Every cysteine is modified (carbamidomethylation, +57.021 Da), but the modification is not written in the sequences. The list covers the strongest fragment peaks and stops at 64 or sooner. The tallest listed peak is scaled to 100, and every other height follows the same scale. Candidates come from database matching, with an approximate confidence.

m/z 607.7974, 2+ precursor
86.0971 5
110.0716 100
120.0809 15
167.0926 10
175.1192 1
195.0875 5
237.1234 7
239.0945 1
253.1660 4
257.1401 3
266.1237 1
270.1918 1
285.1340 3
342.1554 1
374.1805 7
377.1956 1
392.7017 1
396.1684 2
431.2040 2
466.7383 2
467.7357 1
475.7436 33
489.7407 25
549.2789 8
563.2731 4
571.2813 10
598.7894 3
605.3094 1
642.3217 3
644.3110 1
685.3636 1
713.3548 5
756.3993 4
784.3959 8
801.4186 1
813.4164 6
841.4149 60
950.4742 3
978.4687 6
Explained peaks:
237.1234  y2 +FA
374.1805  y3 +H
431.2040  y4 +G
644.3110  y7 +AAA
270.1918  b2 +LR
571.2813  b5 +DAD
642.3217  b6 +A
713.3548  b7 +A
784.3959  b8 +A
392.7017  b8++
841.4149  b9 +G
978.4687  b10 +H
489.7407  b10++
563.2731  b11++ +F
253.1660  b2-NH3
685.3636  a7
756.3993  a8
813.4164  a9
950.4742  a10
598.7894  parent-H2O++
167.0926  int. GH-CO
195.0875  int. GH
257.1401  int. HF-CO
266.1237  int. AGH
285.1340  int. HF
342.1554  int. GHF
86.0971  immonium L/I
110.0716  immonium H
120.0809  immonium F
Interpretation: LRDADAAAGHFA
Match probability: 99%
Precursor error: -3.1 ppm; Bond coverage: 8 of 11; Source protein: Soluble lytic murein transglycosylase SdpA (sdpA, A0A0H3C7P1); Position in protein: 353-364; Precursor neutral mass: 1213.580 Da; Peptide ends: one end was not made by the enzyme

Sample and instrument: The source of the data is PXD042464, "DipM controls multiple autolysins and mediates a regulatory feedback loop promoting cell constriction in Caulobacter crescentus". In terms of species, the sample is from Caulobacter vibrioides. Sample details: strain: NA1000 derivative; material: cells; extract: anti-FLAG co-immunoprecipitation after formaldehyde crosslinking. Proteins were proteolysed with trypsin. Precursors were fragmented using HCD; instrument: Q Exactive Plus.